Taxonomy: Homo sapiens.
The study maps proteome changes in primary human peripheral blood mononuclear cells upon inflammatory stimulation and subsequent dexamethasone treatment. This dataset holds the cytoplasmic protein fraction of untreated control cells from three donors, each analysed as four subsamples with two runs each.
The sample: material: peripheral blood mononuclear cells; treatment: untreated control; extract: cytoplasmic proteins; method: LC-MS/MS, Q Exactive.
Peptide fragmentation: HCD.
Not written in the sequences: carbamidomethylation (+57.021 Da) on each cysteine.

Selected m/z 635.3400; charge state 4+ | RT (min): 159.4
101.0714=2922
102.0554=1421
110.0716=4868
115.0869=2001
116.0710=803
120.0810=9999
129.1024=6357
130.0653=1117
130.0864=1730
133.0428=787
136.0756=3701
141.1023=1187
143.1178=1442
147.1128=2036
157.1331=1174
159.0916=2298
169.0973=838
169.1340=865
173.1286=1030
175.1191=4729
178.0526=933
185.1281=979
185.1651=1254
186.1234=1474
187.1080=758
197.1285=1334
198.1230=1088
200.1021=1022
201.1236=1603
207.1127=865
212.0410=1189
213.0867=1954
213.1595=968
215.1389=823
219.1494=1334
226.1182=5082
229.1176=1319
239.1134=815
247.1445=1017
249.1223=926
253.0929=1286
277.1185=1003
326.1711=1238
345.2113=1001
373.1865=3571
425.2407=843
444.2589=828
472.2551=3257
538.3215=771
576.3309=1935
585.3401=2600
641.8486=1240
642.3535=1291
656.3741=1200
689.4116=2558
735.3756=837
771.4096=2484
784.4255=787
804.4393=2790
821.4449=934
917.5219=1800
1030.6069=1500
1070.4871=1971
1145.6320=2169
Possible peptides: {"PQFVLAQNVGTTHDLLDICLKR": 0.90}
Elemental formula: C112H184N32O33S; Precursor mass error: -4.5 ppm; Bonds covered: 14 of 21; Species: Homo sapiens
What each peak is: imm. Q (101.0714), imm. H (110.0716), imm. F (120.0810), imm. C(cam) (133.0428), internal-LA-28 (157.1331), y1 (175.1191), internal-LA (185.1281), internal-VL-28 (185.1651), a2 (198.1230), internal-AQ (200.1021), internal-DL-28 (201.1236), internal-VL (213.1595), internal-FV-28 (219.1494), b2 (226.1182), internal-DL (229.1176), internal-TH (239.1134), internal-FV (247.1445), internal-HD (253.0929), y5^2+ (345.2113), b3 (373.1865), a4 (444.2589), b4 (472.2551), y4 (576.3309), b5 (585.3401), y10^2+ (641.8486), y10^2+ iso1 (642.3535), b6 (656.3741), y5 (689.4116), y13^2+ (771.4096), y6 (804.4393), y7 (917.5219), y8 (1030.6069), y9 (1145.6320)